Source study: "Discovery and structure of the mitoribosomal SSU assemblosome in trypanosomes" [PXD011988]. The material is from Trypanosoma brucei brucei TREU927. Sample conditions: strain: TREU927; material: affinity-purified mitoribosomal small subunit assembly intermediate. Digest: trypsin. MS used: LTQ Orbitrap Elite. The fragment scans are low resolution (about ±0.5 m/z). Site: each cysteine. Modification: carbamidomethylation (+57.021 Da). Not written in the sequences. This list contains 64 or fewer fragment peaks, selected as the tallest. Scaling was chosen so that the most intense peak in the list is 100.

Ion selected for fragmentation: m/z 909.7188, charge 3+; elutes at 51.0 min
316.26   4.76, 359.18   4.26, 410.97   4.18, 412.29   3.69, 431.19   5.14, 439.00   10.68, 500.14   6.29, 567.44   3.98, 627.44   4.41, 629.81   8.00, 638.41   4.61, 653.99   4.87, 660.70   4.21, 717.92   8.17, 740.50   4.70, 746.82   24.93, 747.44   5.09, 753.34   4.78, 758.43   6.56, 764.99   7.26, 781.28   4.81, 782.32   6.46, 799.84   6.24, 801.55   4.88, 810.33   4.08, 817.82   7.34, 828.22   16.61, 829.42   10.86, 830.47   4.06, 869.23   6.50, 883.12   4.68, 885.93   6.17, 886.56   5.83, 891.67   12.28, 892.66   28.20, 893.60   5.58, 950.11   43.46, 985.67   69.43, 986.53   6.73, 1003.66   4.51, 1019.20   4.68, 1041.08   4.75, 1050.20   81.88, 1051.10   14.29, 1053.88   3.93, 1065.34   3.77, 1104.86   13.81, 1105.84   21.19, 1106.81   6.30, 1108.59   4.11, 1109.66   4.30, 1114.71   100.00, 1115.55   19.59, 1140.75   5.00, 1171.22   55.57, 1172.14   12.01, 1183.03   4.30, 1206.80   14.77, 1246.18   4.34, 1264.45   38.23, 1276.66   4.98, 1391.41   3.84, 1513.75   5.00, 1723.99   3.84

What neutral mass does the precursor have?
Taking the proton mass 1.00728 off the m/z and then multiplying by 3 gives 2726.135 Da.

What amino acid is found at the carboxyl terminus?
Arginine, symbol R.

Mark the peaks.
439.00 y7²⁺; 567.44 y10²⁺; 717.92 y12²⁺; 746.82 y13²⁺; 828.22 y14²⁺; 892.66 y15²⁺; 950.11 y16²⁺; 985.67 y17²⁺; 1050.20 y18²⁺; 1114.71 y19²⁺; 1171.22 y20²⁺; 1206.80 y21²⁺; 1264.45 y22²⁺; 316.26 b3; 500.14 b5; 758.43 b7; 1003.66 b19²⁺; 638.41 b12-H2O²⁺; 359.18 a4; 1105.84 y19-H2O²⁺ or y19-NH3²⁺

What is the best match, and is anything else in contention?
AEDALEEADEYGDWGAEPGFEDRR 99%